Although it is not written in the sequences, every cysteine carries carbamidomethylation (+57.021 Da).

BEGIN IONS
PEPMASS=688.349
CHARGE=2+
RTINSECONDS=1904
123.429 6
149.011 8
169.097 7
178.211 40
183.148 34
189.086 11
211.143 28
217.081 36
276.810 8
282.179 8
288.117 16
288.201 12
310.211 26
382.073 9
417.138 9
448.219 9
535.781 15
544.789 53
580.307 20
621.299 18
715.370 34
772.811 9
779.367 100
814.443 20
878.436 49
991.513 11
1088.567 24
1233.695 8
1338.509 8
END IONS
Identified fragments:
mz,ion
779.37,y7
544.79,y10^2
878.44,y8
217.08,b2
715.37,y7-CH4SO
183.15,internal-PL-CO
211.14,internal-PL
310.21,internal-PLV
1088.57,y10
580.31,y11^2
621.30,y5
288.12,b3
535.78,y10-H2O^2
288.20,y2
189.09,a2
991.51,y9
282.18,internal-APL
169.10,internal-AP
Hits:
1) SEAPLVGTGM(+15.99)ELR (prob. 99%)
Mods: oxidation on M10
Formula: C57H98N16O21S
Calculated monoisotopic mass: 1374.6813 Da
Intensity explained: 79%
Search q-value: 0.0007
Protein match: DNA-directed RNA polymerase subunit beta (rpoB, P60281)
Measured neutral mass: 1374.683 Da

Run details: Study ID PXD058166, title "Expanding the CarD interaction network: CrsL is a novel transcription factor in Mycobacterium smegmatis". The sample originates from Mycolicibacterium smegmatis. Sample details: material: cells; genotype: wild type (untagged); time: exponential phase (6 h); medium: Middlebrook 7H9 with 0.2% glycerol and 0.05% Tween 80; extract: anti-FLAG immunoprecipitation eluate. Cleavage enzyme: trypsin. Run on Orbitrap Fusion Lumos, fragmented with HCD.